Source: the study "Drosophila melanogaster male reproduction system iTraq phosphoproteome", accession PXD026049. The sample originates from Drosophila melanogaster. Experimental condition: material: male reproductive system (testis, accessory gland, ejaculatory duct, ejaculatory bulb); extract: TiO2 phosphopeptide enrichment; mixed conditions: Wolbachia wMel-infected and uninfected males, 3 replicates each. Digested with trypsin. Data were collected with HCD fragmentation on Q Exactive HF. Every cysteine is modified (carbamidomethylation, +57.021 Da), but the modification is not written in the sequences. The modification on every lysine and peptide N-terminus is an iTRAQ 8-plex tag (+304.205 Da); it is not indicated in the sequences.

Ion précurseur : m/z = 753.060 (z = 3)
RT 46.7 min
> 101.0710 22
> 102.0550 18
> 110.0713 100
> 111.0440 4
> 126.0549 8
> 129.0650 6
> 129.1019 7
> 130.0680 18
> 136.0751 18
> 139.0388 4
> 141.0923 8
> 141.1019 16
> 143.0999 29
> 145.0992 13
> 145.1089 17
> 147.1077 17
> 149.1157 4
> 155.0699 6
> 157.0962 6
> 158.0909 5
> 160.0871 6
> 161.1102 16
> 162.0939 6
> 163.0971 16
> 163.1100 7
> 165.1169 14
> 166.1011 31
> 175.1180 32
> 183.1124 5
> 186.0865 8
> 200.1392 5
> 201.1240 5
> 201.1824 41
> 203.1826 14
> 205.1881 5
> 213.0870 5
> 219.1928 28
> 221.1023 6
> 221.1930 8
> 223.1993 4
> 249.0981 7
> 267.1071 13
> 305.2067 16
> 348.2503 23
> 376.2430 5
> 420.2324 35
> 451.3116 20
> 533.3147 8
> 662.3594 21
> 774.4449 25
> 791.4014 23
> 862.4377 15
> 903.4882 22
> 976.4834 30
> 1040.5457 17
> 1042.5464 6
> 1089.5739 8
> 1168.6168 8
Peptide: DLEEANIQHESTLANLR
Confidence in the match: very high
Close rivals: none
Chemical formula: C88[13C]7H157N28[15N]O34 | Intensity explained: 43% | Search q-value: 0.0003 | Measured neutral mass: 2256.158 Da
What each peak is: 110.0713 [immonium H], 420.2324 [b1], 175.1180 [y1], 976.4834 [b6], 774.4449 [y7], 791.4014 [b4], 101.0710 [immonium Q], 903.4882 [y8], 662.3594 [b3], 102.0550 [immonium E], 1040.5457 [y9], 862.4377 [b5], 1168.6168 [y10], 533.3147 [b2], 1089.5739 [b7], 158.0909 [y1-NH3]